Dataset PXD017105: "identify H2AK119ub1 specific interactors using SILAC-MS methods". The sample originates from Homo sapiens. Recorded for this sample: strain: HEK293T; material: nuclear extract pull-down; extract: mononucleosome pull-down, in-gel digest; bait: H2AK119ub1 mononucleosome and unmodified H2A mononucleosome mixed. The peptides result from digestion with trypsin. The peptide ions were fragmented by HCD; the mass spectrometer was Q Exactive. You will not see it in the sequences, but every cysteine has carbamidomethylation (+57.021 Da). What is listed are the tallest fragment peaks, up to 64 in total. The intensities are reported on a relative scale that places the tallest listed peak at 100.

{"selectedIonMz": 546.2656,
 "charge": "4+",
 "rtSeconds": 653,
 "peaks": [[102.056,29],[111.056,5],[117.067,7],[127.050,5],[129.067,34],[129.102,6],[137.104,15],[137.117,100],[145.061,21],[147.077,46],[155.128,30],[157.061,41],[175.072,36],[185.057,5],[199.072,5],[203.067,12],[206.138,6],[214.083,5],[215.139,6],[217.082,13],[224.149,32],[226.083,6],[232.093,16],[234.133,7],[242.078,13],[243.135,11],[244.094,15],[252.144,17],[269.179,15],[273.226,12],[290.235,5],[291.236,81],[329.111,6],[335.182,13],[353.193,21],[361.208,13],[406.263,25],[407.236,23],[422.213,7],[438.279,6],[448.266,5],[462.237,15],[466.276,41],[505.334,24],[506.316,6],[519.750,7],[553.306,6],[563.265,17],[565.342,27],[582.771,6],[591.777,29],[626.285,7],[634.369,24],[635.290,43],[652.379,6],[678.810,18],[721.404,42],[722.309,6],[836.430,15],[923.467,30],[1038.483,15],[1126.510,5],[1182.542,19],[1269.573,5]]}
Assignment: SK[Label:13C(6)15N(2)]ELVSSSSSGSDSDSEVDK[Label:13C(6)15N(2)]K[Label:13C(6)15N(2)], probability 99%
Modified residues: a heavy SILAC label on K2, a heavy SILAC label on K20 and a heavy SILAC label on K21 | Chemical formula: C67[13C]18H144N18[15N]6O41 | Calculated mass: 2181.0347 Da | Error: -0.6 ppm | Explained intensity: 85% | Bond coverage: 18 of 20 | From protein: Activated RNA polymerase II transcriptional coactivator p15 (SUB1, P53999) | Position in protein: 4-24 | Order not fixed by the main ion series: S1-K2
Explained peaks: y1 at 155.128 | y2 at 291.236 | y3 at 406.263 | y4 at 505.334 | y5 at 634.369 | y6 at 721.404 | y6^2 at 361.208 | y7 at 836.430 | y8 at 923.467 | y8^2 at 462.237 | y9 at 1038.483 | y9^2 at 519.750 | y10^2 at 563.265 | y11 at 1182.542 | y11^2 at 591.777 | y12 at 1269.573 | y12^2 at 635.290 | y13^2 at 678.810 | b2 at 224.149 | b3 at 353.193 | b4 at 466.276 | b5 at 565.342 | b6 at 652.379 | y1-18 at 137.117 | y2-18 at 273.226 | y11-18^2 at 582.771 | y12-18^2 at 626.285 | b2-18 at 206.138 | b3-18 at 335.182 | b4-18 at 448.266 | b15-18^2 at 722.309 | a4 at 438.279 | internal-SG-28 at 117.067 | internal-SG-18 at 127.050 | internal-SG at 145.061 | internal-SS-28 at 147.077 | internal-SS-18 at 157.061 | internal-SS at 175.072 | internal-SD-18 at 185.057 | internal-SE-18 at 199.072 | internal-SD at 203.067 | internal-SSG-18 at 214.083 | internal-EL-28 at 215.139 | internal-SE at 217.082 | internal-SSG at 232.093 | internal-EL at 243.135 | internal-DK[Label:13C(6)15N(2)] at 252.144 | immonium E at 102.056